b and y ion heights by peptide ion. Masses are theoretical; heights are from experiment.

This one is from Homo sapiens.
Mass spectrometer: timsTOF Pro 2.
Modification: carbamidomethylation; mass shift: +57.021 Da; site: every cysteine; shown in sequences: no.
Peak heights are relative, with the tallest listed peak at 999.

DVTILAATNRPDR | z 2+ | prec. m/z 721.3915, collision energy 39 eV
316.15 388 b3+
387.20 514 y3+
429.23 485 b4+
613.36 559 b6+
657.34 434 y5+
829.43 999 y7+
900.46 571 y8+
1013.55 394 y9+
1055.58 594 b10+
1227.68 211 y11+
1267.66 371 b12+

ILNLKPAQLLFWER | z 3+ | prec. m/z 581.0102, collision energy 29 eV
490.24 999 y3+
637.31 652 y4+
644.36 495 y10++
679.45 471 b6+
700.91 899 y11++
750.39 461 y5+
757.93 433 y12++
814.47 476 y13++
863.48 300 y6+
878.55 466 b8+
991.63 590 b9+
1062.57 442 y8+
1159.63 404 y9+

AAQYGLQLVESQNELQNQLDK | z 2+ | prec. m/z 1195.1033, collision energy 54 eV
271.14 433 b3+
375.22 999 y3+
434.20 539 b4+
604.31 679 b6+
617.33 733 y5+
732.37 539 b7+
745.38 659 y6+
845.45 506 b8+
858.47 373 y7+
944.52 706 b9+
987.51 440 y8+
1073.56 353 b10+
1101.55 433 y9+
1160.59 719 b11+
1229.61 546 y10+
1445.69 453 y12+
1544.76 679 y13+

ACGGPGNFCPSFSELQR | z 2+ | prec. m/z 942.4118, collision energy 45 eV
346.12 861 b4+
416.26 724 y3+
545.30 550 y4+
614.24 495 b7+
632.34 344 y5+
761.30 344 b8+
779.40 555 y6+
866.44 399 y7+
921.33 426 b9+
963.49 999 y8+
1105.42 339 b11+
1123.52 119 y9+
1270.59 605 y10+

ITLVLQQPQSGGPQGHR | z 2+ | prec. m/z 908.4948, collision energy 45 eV
427.29 999 b4+
668.43 307 b6+
796.49 433 b7+
1020.50 391 y10+
1148.56 415 y11+
1276.61 559 y12+
1389.70 169 y13+

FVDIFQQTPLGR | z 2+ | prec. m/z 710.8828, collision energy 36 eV
232.14 909 y2+
247.14 607 b2+
362.17 999 b3+
442.28 349 y4+
475.26 353 b4+
543.32 521 y5+
622.32 439 b5+
671.38 831 y6+
750.38 271 b6+
799.44 456 y7+
946.51 641 y8+
979.49 409 b8+
1059.59 413 y9+
1174.62 336 y10+

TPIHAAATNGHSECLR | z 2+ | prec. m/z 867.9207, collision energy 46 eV
199.11 999 b2+
449.25 598 b4+
520.29 900 b5+
577.28 991 y4+
591.32 613 b6+
662.36 681 b7+
664.31 416 y5+
858.39 454 y7+
877.45 779 b9+
934.47 605 b10+
972.43 969 y8+
1073.48 734 y9+
1144.52 764 y10+
1158.57 598 b12+
1215.55 386 y11+
1286.59 711 y12+
1287.61 787 b13+
1423.65 553 y13+

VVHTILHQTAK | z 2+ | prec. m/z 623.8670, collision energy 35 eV
319.20 385 y3+
336.20 524 b3+
437.25 677 b4+
447.26 331 y4+
550.33 690 b5+
584.32 417 y5+
663.42 296 b6+
697.40 430 y6+
800.48 152 b7+
810.48 681 y7+
911.53 999 y8+
928.54 421 b8+
1048.59 291 y9+

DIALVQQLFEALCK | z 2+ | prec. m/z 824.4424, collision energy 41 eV
229.12 245 b2+
300.16 999 b3+
307.14 176 y2+
413.24 731 b4+
420.23 89 y3+
491.26 452 y4+
512.31 315 b5+
620.31 375 y5+
640.37 247 b6+
767.38 479 y6+
768.43 120 b7+
880.46 367 y7+
881.51 66 b8+
1008.52 441 y8+
1028.58 55 b9+
1136.58 465 y9+
1157.62 36 b10+
1235.65 301 y10+
1348.73 63 y11+
1419.77 10 y12+

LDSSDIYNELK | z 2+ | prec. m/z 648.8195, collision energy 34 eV
260.20 557 y2+
316.15 310 b3+
403.18 268 b4+
503.28 397 y4+
518.21 327 b5+
666.35 752 y5+
779.43 404 y6+
894.46 473 y7+
981.49 999 y8+
1068.52 327 y9+
1183.55 240 y10+

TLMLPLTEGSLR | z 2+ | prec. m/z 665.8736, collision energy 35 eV
346.18 507 b3+
432.26 486 y4+
459.26 443 b4+
561.30 299 y5+
662.35 556 y6+
775.43 305 y7+
872.48 999 y8+
985.57 385 y9+
1116.61 556 y10+